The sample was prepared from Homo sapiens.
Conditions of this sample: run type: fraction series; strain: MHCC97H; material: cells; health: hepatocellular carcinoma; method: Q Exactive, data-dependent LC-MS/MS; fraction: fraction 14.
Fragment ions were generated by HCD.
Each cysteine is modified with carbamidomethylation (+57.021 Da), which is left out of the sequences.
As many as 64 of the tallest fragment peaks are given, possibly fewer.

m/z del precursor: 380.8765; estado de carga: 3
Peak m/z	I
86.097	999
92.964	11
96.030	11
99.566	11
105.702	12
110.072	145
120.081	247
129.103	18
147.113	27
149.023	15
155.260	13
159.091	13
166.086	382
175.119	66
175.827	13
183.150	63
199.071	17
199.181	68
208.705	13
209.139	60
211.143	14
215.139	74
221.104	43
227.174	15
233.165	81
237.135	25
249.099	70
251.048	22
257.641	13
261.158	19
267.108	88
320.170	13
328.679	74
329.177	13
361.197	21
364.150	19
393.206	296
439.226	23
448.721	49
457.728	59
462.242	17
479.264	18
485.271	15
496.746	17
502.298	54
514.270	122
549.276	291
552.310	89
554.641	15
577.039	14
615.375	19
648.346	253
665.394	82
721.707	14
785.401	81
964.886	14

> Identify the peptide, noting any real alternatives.
ILEHVSTWR [99%]

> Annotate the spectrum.
86.097: Imm-L/I, 110.072: Imm-H, 159.091: Imm-W, 175.119: y1, 199.181: a2, 209.139: internal HV-CO, 227.174: b2, 237.135: internal HV, 249.099: internal EH-H2O, 267.108: internal EH, 361.197: y2, 393.206: y6 2+, 448.721: y7-H2O 2+, 457.728: y7 2+, 462.242: y3, 479.264: internal LEHV, 514.270: y8 2+, 549.276: y4, 648.346: y5, 785.401: y6

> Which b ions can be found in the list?
b2.

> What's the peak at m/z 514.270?
m/z 514.270: y8 2+, the last 8 residues (LEHVSTWR), charge 2+.